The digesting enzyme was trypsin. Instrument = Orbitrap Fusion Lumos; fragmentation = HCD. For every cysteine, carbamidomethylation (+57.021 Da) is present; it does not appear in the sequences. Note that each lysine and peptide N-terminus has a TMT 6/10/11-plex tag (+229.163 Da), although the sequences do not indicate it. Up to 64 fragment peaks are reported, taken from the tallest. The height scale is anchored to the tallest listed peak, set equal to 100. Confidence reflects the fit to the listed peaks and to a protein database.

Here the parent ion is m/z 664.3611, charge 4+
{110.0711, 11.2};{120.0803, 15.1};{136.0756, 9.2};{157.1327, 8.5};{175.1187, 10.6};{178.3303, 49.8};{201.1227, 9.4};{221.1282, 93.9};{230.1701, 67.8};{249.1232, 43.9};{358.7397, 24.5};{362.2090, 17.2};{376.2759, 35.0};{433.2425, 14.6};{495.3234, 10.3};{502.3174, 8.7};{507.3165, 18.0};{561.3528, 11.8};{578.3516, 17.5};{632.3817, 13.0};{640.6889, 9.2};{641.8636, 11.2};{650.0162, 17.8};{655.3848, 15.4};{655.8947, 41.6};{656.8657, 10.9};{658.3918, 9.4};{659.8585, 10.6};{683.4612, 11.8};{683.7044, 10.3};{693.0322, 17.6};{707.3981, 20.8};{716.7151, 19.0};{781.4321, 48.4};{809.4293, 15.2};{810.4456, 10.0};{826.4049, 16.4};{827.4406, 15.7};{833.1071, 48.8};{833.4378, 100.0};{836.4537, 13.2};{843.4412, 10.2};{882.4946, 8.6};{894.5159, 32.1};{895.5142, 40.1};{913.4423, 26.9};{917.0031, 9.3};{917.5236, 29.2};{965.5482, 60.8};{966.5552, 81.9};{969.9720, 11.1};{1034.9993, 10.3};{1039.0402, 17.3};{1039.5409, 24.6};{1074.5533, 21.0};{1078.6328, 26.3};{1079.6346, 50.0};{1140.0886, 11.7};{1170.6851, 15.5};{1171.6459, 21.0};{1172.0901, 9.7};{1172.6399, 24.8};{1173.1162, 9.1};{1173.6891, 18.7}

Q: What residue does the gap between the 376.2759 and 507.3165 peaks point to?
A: A gap of 131.0406 fits methionine (M), residue mass 131.0405.

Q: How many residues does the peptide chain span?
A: A total of 17 residues.

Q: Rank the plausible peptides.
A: KEISSPARPCSFEEAMK - secure

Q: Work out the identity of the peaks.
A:
imm. F	120.0803
intact tag	230.1701
b2^2	358.7397
y1	376.2759
b5^2	502.3174
y2	507.3165
y3	578.3516
b13^3	650.0162
b8-NH3^2	655.8947
p-H2O^4	659.8585
b14^3	693.0322
y4	707.3981
b15^3	716.7151
y12^2	826.4049
y5	836.4537
y14^2	913.4423
y15^2	969.9720
b14^2	1039.0402
b14^2+i	1039.5409
b15^2	1074.5533
b16^2	1140.0886

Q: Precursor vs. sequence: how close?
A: Using the theoretical m/z of 664.3617, one obtains an error of -0.9 ppm.

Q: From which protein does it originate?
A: Nuclear factor of activated T-cells 5 (NFAT5, O94916), residues 557 to 573.

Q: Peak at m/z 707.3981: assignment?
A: Ion y4 is the peak at m/z 707.3981: the last 4 residues (EAMK), charge 1+.